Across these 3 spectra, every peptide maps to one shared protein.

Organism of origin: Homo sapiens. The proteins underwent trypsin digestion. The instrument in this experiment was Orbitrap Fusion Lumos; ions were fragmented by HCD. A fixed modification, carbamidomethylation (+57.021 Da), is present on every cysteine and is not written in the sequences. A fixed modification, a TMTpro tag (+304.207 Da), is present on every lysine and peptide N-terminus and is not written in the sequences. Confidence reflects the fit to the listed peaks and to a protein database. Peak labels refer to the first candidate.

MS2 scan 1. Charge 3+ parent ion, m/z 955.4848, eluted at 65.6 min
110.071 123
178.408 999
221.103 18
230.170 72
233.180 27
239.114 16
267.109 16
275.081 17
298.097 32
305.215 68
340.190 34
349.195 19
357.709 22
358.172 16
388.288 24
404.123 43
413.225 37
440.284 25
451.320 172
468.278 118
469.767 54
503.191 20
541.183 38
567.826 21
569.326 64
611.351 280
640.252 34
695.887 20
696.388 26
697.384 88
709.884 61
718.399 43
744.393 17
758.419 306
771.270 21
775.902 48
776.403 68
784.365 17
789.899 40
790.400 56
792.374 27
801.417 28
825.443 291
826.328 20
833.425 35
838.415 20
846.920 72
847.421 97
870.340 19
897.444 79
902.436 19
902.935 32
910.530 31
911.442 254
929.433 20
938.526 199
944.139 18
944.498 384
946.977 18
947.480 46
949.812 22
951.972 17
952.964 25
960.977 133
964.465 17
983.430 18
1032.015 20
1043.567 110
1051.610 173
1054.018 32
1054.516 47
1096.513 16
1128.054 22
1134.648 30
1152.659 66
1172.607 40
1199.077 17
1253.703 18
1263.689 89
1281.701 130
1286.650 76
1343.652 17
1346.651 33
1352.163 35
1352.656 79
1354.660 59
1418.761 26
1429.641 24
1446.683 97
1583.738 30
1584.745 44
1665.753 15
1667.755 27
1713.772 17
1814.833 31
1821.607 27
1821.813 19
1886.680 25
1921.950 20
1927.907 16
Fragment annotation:
110.07 → H immonium
239.11 → EH-CO internal
267.11 → EH internal
275.08 → CN internal
298.10 → HC internal
305.22 → intact tag
358.17 → TQQ internal
404.12 → CNE internal
440.28 → a1
451.32 → y1
468.28 → b1
503.19 → CNEV internal
541.18 → EHCN internal
569.33 → b2
611.35 → y2
697.38 → b3
709.88 → b9++
758.42 → y3
789.90 → b10++
790.40 → b10++ iso1
792.37 → y9++
825.44 → b4
838.42 → b11-NH3++
846.92 → b11++
847.42 → b11++ iso1
902.44 → b12-H2O++
902.94 → b12-NH3++
910.53 → a5
911.44 → b12++
938.53 → b5
944.50 → y4
949.81 → prec-NH3+++
951.97 → b13-H2O++
960.98 → b13++
1043.57 → y5
1051.61 → b6
1054.02 → b14++
1054.52 → b14++ iso1
1134.65 → b7-H2O
1152.66 → b7
1172.61 → y6
1199.08 → y16++
1253.70 → a8
1263.69 → b8-H2O
1281.70 → b8
1286.65 → y7
1418.76 → b9
1446.68 → y8
1583.74 → y9
1584.75 → y9 iso1
Best match: YTQQILTEHCNEVWFCK
Conf.: high

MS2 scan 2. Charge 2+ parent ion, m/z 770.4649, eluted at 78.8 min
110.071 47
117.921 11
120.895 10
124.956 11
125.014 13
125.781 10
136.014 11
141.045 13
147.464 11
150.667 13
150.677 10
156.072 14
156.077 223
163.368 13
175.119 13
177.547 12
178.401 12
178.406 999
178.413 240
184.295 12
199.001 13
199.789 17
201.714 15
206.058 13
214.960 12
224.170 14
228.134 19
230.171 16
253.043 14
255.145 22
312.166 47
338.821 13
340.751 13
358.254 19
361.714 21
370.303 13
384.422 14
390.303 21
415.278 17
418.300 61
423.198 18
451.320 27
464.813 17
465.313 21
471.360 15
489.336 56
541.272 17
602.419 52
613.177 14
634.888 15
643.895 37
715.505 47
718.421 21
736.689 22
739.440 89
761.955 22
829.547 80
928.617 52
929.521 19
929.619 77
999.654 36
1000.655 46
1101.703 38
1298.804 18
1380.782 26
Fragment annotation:
110.07 → H immonium
156.08 → y1
255.15 → y2
312.17 → y3
390.30 → a1
418.30 → b1
423.20 → y4-NH3
489.34 → b2
541.27 → y5
602.42 → b3
715.51 → b4
761.96 → prec-NH3++
829.55 → b5
928.62 → b6
999.65 → b7
1000.66 → b7 iso1
Best match: LALLNVATQGVH
Conf.: high

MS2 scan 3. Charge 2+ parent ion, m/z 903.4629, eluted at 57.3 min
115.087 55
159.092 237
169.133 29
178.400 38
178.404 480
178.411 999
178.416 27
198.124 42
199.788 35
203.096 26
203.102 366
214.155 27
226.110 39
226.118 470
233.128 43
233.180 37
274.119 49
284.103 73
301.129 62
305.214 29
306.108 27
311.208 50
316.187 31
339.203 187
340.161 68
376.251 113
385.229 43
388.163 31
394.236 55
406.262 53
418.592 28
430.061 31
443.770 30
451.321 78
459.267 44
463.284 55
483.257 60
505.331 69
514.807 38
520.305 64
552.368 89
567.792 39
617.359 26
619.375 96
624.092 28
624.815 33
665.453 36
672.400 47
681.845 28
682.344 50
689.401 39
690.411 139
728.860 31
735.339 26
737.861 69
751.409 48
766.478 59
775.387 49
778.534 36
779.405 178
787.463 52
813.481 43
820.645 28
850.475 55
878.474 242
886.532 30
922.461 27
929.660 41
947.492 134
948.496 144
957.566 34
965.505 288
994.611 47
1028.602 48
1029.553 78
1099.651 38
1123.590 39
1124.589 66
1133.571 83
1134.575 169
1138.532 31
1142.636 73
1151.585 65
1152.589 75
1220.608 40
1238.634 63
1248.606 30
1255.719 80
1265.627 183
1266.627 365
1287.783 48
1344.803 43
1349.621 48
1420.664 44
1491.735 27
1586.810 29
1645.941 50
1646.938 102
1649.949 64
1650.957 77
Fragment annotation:
159.09 → W immonium
203.10 → y2
305.21 → intact tag
316.19 → y3
339.20 → PQI internal
340.16 → NPQ internal
388.16 → SWN internal
406.26 → b1
505.33 → b2
619.38 → b3
751.41 → a4
779.41 → b4
850.48 → a5
878.47 → b5
947.49 → b6-H2O
948.50 → b6-H2O iso1
965.51 → b6
1123.59 → a7
1133.57 → b7-H2O
1151.59 → b7
1152.59 → b7 iso1
1248.61 → b8-NH3
1265.63 → b8
1586.81 → b11-NH3
Best match: TVNCVSWNPQIPS
Conf.: high

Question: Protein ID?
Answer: WD repeat-containing protein 26 (WDR26, Q9H7D7).

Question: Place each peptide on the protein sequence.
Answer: YTQQILTEHCNEVWFCK (346-362), LALLNVATQGVH (540-551), TVNCVSWNPQIPS (615-627).

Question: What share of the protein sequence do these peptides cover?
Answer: Residues covered: 42; residues in the protein: 661; coverage: 6%.